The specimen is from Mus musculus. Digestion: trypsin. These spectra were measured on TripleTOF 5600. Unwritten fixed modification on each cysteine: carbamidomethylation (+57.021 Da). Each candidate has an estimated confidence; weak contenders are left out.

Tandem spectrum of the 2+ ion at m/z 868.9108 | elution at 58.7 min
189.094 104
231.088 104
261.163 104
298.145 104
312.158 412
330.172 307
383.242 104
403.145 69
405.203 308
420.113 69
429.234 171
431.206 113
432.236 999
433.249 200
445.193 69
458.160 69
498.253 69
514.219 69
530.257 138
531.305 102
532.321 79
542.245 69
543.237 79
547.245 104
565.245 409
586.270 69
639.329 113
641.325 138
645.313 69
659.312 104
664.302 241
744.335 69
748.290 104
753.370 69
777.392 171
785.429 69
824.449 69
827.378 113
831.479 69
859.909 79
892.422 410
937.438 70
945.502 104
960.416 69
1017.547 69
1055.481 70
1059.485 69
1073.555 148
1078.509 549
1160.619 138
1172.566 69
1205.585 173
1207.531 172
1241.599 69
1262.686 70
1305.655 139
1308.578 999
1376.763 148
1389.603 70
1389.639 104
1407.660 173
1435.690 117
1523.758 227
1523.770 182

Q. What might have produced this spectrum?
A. DTIVTEWDLVCGSNK 99%

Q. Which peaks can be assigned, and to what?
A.
mz,ion
312.158,b3-H2O
330.172,b3
405.203,y4
429.234,b4
565.245,y5
641.325,b6-H2O
659.312,b6
664.302,y6
777.392,y7
827.378,b7-H2O
859.909,parent-H2O^2
892.422,y8
960.416,b8
1078.509,y9
1172.566,b10
1207.531,y10
1308.578,y11
1389.639,b12
1407.660,y12